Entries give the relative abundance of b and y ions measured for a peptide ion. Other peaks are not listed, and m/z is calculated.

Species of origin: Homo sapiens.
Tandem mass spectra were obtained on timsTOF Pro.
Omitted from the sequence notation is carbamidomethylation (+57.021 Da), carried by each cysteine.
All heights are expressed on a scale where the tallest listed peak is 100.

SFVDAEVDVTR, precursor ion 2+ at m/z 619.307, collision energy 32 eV
1063.494 / 25 (b10)
1003.505 / 41 (y9)
904.437 / 100 (y8)
789.410 / 37 (y7)
748.351 / 17 (b7)
718.373 / 40 (y6)
649.283 / 44 (b6)
589.330 / 40 (y5)
520.240 / 20 (b5)
490.262 / 50 (y4)
449.203 / 21 (b4)
375.235 / 28 (y3)
334.176 / 63 (b3)
276.167 / 12 (y2)
235.108 / 46 (b2)

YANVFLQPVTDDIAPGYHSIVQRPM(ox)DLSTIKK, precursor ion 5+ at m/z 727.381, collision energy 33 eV
1250.647 / 69 (y22 2+)
1079.078 / 69 (y19 2+)
1048.571 / 43 (y9)
1043.559 / 60 (y18 2+)
995.033 / 49 (y17 2+)
933.483 / 89 (b8)
884.991 / 56 (y15 2+)
836.430 / 19 (b7)
816.461 / 51 (y14 2+)
772.945 / 78 (y13 2+)
716.403 / 75 (y12 2+)
708.372 / 60 (b6)
689.456 / 39 (y6)
595.287 / 94 (b5)
576.372 / 100 (y5)
448.219 / 56 (b4)
349.151 / 52 (b3)

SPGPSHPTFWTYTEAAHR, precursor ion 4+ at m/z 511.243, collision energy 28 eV
1134.533 / 9 (y9)
1094.505 / 19 (b10)
948.453 / 6 (y8)
929.437 / 10 (y16 2+)
908.426 / 14 (b9)
847.406 / 43 (y7)
830.376 / 9 (b15 2+)
761.358 / 14 (b8)
730.336 / 9 (b13 2+)
684.342 / 16 (y6)
679.812 / 1 (b12 2+)
660.310 / 34 (b7)
598.280 / 26 (b11 2+)
583.295 / 62 (y5)
567.770 / 18 (y9 2+)
563.257 / 14 (b6)
547.756 / 21 (b10 2+)
454.717 / 9 (b9 2+)
454.252 / 100 (y4)
424.206 / 1 (y7 2+)
383.215 / 41 (y3)
342.675 / 15 (y6 2+)
339.166 / 13 (b4)
330.659 / 15 (b7 2+)
312.178 / 14 (y2)
242.114 / 12 (b3)
227.630 / 21 (y4 2+)

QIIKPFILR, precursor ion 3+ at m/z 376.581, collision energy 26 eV
886.587 / 14 (y7)
773.503 / 42 (y6)
645.408 / 95 (y5)
548.355 / 74 (y4)
443.797 / 100 (y7 2+)
401.287 / 53 (y3)
387.255 / 46 (y6 2+)
323.208 / 56 (y5 2+)
288.203 / 68 (y2)

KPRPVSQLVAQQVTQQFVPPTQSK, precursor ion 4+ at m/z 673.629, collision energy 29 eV
1159.611 / 15 (y10)
1076.657 / 45 (b10)
968.542 / 31 (b17 2+)
906.552 / 58 (b8)
903.493 / 61 (y8)
895.008 / 33 (b16 2+)
830.978 / 27 (b15 2+)
766.949 / 100 (b14 2+)
756.425 / 9 (y7)
716.425 / 93 (b13 2+)
657.357 / 42 (y6)
602.862 / 36 (b11 2+)
560.304 / 34 (y5)
516.280 / 56 (y9 2+)
503.314 / 61 (b9 2+)
453.780 / 74 (b8 2+)
397.238 / 78 (b7 2+)
329.182 / 55 (y6 2+)